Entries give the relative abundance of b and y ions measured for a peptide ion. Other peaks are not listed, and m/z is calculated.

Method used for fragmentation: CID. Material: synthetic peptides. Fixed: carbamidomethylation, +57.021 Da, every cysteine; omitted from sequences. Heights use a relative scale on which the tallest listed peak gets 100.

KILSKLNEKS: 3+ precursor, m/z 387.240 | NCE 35
```
178.14,1 <b3++>
182.10,1 <y3++>
234.14,2 <y2>
239.12,1 <y4++>
242.19,2 <b2>
285.70,1 <b5++>
295.66,6 <y5++>
342.24,2 <b6++>
355.27,2 <b3>
359.71,3 <y6++>
363.19,2 <y3>
399.27,1 <b7++>
403.22,6 <y7++>
442.30,2 <b4>
459.77,57 <y8++>
463.79,8 <b8++>
477.23,5 <y4>
516.31,100 <y9++>
527.83,9 <b9++>
570.40,3 <b5>
590.31,3 <y5>
683.48,1 <b6>
718.41,1 <y6>
797.52,1 <b7>
805.44,4 <y7>
918.53,1 <y8>
926.57,1 <b8>
```

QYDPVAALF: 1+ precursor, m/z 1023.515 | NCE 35
```
292.13,1 <b2>
350.21,1 <y3>
407.16,1 <b3>
421.24,1 <y4>
504.21,1 <b4>
520.31,1 <y5>
603.28,5 <b5>
617.37,17 <y6>
674.31,10 <b6>
732.39,4 <y7>
745.35,39 <b7>
858.44,100 <b8>
895.46,1 <y8>
```

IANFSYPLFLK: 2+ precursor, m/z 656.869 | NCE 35
```
185.13,1 <b2>
260.20,6 <y2>
299.17,15 <b3>
407.27,11 <y3>
434.25,1 <y7++>
446.24,16 <b4>
507.79,4 <y8++>
520.35,3 <y4>
533.27,28 <b5>
564.81,41 <y9++>
600.33,11 <y10++>
617.40,100 <y5>
696.34,18 <b6>
780.47,98 <y6>
793.39,1 <b7>
867.50,82 <y7>
906.47,4 <b8>
1014.57,27 <y8>
1053.54,8 <b9>
1128.61,34 <y9>
1166.62,9 <b10>
1199.65,8 <y10>
```

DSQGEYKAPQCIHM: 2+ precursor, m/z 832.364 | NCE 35
```
287.12,17 <y2>
331.12,2 <b3>
388.15,3 <b4>
400.20,5 <y3>
440.20,1 <b8++>
492.74,1 <y8++>
517.19,8 <b5>
560.23,10 <y4>
574.27,3 <y9++>
632.77,7 <b11++>
638.79,3 <y10++>
667.30,16 <y11++>
680.25,16 <b6>
688.29,3 <y5>
689.31,5 <b12++>
731.33,8 <y12++>
757.84,67 <b13++>
774.85,92 <y13++>
785.34,100 <y6>
808.35,11 <b7>
```

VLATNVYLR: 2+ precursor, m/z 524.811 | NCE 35
```
175.12,3 <y1>
213.16,25 <b2>
284.20,7 <b3>
288.20,5 <y2>
332.69,1 <y5++>
383.22,1 <y6++>
385.24,4 <b4>
418.73,7 <y7++>
451.27,22 <y3>
475.28,7 <y8++>
499.29,3 <b5>
550.33,9 <y4>
598.36,7 <b6>
664.38,15 <y5>
761.42,3 <b7>
765.43,25 <y6>
836.46,100 <y7>
874.50,4 <b8>
949.55,3 <y8>
```

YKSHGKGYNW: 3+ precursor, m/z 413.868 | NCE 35
```
190.10,1 <b3++>
205.10,32 <y1>
258.63,7 <b4++>
287.14,1 <b5++>
292.17,5 <b2>
319.14,2 <y2>
334.16,1 <y5++>
351.19,2 <b6++>
362.67,10 <y6++>
379.20,2 <b3>
431.20,1 <y7++>
461.23,16 <b8++>
474.72,12 <y8++>
516.26,4 <b4>
518.25,100 <b9++>
538.77,5 <y9++>
539.22,4 <y4>
573.28,1 <b5>
667.32,1 <y5>
701.37,1 <b6>
724.34,3 <y6>
758.39,1 <b7>
861.40,1 <y7>
921.46,1 <b8>
```

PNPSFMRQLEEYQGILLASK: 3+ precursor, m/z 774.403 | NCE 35
```
234.14,4 <y2>
266.18,1 <y5++>
305.18,14 <y3>
309.16,1 <b3>
351.23,2 <y7++>
396.19,2 <b4>
415.26,3 <y8++>
415.70,3 <b7++>
418.27,17 <y4>
479.73,4 <b8++>
496.79,5 <y9++>
531.35,33 <y5>
536.27,12 <b9++>
543.26,4 <b5>
561.31,2 <y10++>
600.80,14 <b10++>
644.43,21 <y6>
665.32,37 <b11++>
674.30,11 <b6>
682.38,10 <y12++>
701.46,100 <y7>
746.41,34 <y13++>
746.85,34 <b12++>
829.51,35 <y8>
830.40,30 <b7>
839.39,19 <b14++>
889.98,38 <y15++>
895.93,29 <b15++>
952.47,32 <b16++>
958.46,7 <b8>
963.51,47 <y16++>
992.58,35 <y9>
1007.03,47 <y17++>
1044.53,23 <b18++>
1071.54,6 <b9>
1088.05,7 <b19++>
1121.62,31 <y10>
1200.58,8 <b10>
1250.66,15 <y11>
1329.63,6 <b11>
1363.75,3 <y12>
1491.81,1 <y13>
1492.69,4 <b12>
1620.75,1 <b13>
```

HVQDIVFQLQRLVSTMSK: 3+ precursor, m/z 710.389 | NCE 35
```
234.14,2 <y2>
237.13,9 <b2>
277.14,1 <y5++>
297.16,1 <b5++>
346.69,1 <b6++>
365.19,2 <y3>
365.19,2 <b3>
383.21,1 <y7++>
420.22,1 <b7++>
461.26,1 <y8++>
466.23,3 <y4>
480.22,4 <b4>
484.25,1 <b8++>
525.29,1 <y9++>
540.80,1 <b9++>
553.27,8 <y5>
593.30,4 <b5>
604.82,1 <b10++>
652.33,3 <y6>
692.37,10 <b6>
719.40,2 <y12++>
739.42,8 <b12++>
765.42,2 <y7>
768.93,8 <y13++>
788.95,11 <b13++>
825.47,13 <y14++>
832.47,3 <b14++>
839.44,2 <b7>
882.99,17 <y15++>
882.99,17 <b15++>
921.52,2 <y8>
947.02,100 <y16++>
948.51,46 <b16++>
967.50,2 <b8>
992.03,4 <b17++>
996.55,28 <y17++>
1049.58,1 <y9>
1080.58,1 <b9>
1162.66,1 <y10>
1208.64,1 <b10>
1290.72,1 <y11>
1364.74,1 <b11>
1437.79,1 <y12>
1477.83,1 <b12>
1536.86,1 <y13>
1576.90,1 <b13>
1649.94,1 <y14>
1764.97,1 <y15>
1764.98,1 <b15>
```

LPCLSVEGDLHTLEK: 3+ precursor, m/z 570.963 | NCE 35
```
195.12,1 <y3++>
211.14,4 <b2>
276.16,3 <y2>
314.18,8 <y5++>
370.72,52 <y6++>
371.17,52 <b3>
389.24,4 <y3>
428.23,3 <y7++>
456.74,24 <y8++>
484.26,6 <b4>
490.29,19 <y4>
521.26,8 <y9++>
570.80,1 <y10++>
571.29,1 <b5>
611.30,8 <b11++>
614.31,44 <y11++>
627.35,19 <y5>
661.82,10 <b12++>
670.86,31 <y12++>
718.37,5 <b13++>
740.43,7 <y6>
750.87,100 <y13++>
782.89,18 <b14++>
799.40,58 <y14++>
799.40,58 <b7>
855.46,4 <y7>
856.42,2 <b8>
912.48,16 <y8>
971.45,22 <b9>
1041.52,9 <y9>
1084.53,3 <b10>
1140.59,2 <y10>
1221.59,1 <b11>
1227.62,5 <y11>
1322.64,1 <b12>
1340.71,1 <y12>
```